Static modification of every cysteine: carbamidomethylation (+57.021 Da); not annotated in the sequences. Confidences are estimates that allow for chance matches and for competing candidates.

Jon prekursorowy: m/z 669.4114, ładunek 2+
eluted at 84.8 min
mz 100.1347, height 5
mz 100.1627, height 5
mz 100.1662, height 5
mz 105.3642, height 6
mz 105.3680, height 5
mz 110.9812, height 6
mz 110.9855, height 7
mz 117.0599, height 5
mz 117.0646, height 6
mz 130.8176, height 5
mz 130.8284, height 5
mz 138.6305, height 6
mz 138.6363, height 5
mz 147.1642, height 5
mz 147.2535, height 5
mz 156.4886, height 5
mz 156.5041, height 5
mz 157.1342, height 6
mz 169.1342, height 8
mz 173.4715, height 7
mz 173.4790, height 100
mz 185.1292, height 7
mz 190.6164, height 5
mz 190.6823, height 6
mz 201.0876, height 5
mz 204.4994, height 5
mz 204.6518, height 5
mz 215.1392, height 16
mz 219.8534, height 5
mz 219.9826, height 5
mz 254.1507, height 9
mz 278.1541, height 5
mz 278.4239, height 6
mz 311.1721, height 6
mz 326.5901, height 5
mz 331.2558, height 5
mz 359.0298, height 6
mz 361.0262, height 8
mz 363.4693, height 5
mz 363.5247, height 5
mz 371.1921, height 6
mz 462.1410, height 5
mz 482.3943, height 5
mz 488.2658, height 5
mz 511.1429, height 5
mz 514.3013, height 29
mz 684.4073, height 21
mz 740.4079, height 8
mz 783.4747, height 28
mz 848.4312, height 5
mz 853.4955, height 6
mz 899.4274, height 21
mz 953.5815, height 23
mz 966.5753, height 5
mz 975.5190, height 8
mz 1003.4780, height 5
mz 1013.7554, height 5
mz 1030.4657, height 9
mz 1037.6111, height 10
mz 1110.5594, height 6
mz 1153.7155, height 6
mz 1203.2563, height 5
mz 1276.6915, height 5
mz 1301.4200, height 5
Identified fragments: 157.1342 [a2+]; 185.1292 [b2+]; 254.1507 [b3-H2O+]; 311.1721 [internal-PNV]; 514.3013 [y5+]; 684.4073 [y7+]; 783.4747 [y8+]; 953.5815 [y10+]
Match: ALSIGIVGLPNVGK - high
Bonds covered: 5 of 13
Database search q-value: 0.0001
Order not fixed by the main ion series: A1-L2, S3-I4, G5-I6, G8-L9, P10-K14
Likely also present: EAVALLLEHSVR (2+), giving 201.0876 [b2+]; 371.1921 [b4+]; 740.4079 [y6+]; 853.4955 [y7+]; 966.5753 [y8+]; 1037.6111 [y9+]

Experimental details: The origin of the sample is Nitratidesulfovibrio vulgaris str. Hildenborough. Sample conditions: strain: Hildenborough DSM 644; material: whole cell pellet; treatment: no sulfamethoxazole; dose: 0 µM; medium: hydrogen, acetate, sulfate; time: day 31, late stationary phase; extract: tryptic digest of crude extract. The protease used was trypsin. Acquired on Orbitrap Fusion with HCD.